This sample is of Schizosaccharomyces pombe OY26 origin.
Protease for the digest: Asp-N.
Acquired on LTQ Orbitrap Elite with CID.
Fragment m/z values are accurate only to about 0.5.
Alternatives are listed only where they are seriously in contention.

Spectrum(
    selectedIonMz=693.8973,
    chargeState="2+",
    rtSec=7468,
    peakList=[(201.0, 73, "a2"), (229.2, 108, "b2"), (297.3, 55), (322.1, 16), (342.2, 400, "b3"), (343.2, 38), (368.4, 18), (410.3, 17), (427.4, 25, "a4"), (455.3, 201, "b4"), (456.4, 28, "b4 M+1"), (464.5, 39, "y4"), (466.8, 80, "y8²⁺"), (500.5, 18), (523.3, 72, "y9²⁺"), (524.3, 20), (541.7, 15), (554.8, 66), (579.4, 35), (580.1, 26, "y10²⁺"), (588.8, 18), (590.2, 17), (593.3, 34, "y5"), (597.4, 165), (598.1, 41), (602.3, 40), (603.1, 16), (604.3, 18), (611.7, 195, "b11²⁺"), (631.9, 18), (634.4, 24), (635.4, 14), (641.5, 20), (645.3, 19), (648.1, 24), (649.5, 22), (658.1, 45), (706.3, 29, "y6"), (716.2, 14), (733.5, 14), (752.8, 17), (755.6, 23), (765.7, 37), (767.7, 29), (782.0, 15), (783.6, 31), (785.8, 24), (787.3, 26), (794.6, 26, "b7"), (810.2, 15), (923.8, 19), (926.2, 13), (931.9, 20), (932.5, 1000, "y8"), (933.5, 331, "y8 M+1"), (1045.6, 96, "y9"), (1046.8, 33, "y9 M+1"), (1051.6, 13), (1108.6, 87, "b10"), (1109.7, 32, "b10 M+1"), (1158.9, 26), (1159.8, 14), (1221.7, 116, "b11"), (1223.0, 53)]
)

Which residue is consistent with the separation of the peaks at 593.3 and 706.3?
It works out to 113.0, which fits leucine or isoleucine (L/I) (residue mass 113.1).

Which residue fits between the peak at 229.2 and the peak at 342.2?
The gap amounts to 113.0; the matching residue is leucine or isoleucine (L/I) at residue mass 113.1.

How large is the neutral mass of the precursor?
Using (m/z − 1.00728) × 2, the mass is 1385.780 Da.

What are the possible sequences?
DLLLPELEKGLF - 0.99

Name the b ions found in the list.
b2, b3, b4, b7, b10 and b11.